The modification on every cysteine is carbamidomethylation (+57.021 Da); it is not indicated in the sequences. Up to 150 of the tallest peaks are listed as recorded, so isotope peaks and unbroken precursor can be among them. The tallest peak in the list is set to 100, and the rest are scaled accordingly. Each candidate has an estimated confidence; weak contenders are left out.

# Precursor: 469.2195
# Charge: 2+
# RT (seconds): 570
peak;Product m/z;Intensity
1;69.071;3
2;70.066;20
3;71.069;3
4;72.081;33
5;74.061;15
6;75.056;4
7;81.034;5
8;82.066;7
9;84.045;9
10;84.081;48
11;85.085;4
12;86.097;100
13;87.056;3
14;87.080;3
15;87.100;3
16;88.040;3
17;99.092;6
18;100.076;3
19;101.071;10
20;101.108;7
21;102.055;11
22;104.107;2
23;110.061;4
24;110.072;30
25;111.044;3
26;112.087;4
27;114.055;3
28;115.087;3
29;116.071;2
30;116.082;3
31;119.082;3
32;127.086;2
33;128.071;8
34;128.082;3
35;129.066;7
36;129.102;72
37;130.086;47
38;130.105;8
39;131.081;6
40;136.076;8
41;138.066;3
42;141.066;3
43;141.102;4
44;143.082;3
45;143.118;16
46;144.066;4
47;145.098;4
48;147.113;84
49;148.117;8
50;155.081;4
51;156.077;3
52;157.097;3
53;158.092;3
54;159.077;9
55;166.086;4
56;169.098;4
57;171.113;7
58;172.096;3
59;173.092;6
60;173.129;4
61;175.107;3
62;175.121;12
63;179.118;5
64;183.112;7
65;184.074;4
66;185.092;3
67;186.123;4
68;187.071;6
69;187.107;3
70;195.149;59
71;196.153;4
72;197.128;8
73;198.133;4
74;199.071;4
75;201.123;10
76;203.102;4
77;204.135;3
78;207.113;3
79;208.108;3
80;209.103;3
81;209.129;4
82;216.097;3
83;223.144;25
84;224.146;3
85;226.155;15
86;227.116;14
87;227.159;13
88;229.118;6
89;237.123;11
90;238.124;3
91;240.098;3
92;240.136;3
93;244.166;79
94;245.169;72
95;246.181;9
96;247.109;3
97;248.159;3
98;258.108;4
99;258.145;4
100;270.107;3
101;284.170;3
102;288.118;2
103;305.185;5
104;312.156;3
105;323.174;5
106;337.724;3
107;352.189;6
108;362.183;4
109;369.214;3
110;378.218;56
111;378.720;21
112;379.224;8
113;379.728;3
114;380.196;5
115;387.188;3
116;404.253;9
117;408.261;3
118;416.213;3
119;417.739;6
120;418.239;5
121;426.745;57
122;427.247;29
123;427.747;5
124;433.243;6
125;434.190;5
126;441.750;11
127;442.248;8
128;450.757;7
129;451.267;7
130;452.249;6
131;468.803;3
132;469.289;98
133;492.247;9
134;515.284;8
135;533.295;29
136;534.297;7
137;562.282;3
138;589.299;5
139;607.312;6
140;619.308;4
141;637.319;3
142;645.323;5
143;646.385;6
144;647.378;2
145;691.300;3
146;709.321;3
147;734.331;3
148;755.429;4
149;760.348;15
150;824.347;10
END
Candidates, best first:
1) IDM[Oxidation]EQGTK, very strong, 99%
Mass error: +2.3 ppm
Intensity explained: 31%
Bond coverage: 7 of 7
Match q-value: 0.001
Protein match: Intron-binding protein aquarius (emb-4, Q9U1Q7)
Fragment assignments: imm. T 74.061, imm. E-H2O 84.045, imm. K-NH3 84.081, imm. K-NH3 isotope 85.085, imm. L/I 86.097, imm. L/I isotope 87.100, imm. D 88.040, imm. Q 101.071, imm. K 101.108, imm. E 102.055, y1-H2O 129.102, y1-NH3 130.086, y1-H2O isotope 130.105, y1 147.113, y1 isotope 148.117, a2 201.123, b2 229.118, y2 248.159, y3 305.185, b3-CH4SO 312.156, y4-NH3 416.213, y4 433.243, y5 562.282, y6-CH4SO 645.323, y6-H2O 691.300, y6 709.321, y7-CH4SO 760.348, y7 824.347

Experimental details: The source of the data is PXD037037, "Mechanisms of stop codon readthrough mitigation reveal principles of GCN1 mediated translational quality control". Species listed for the study: Caenorhabditis elegans and Homo sapiens. Protease used: trypsin. The instrument in this experiment was Q Exactive HF; ions were fragmented by HCD.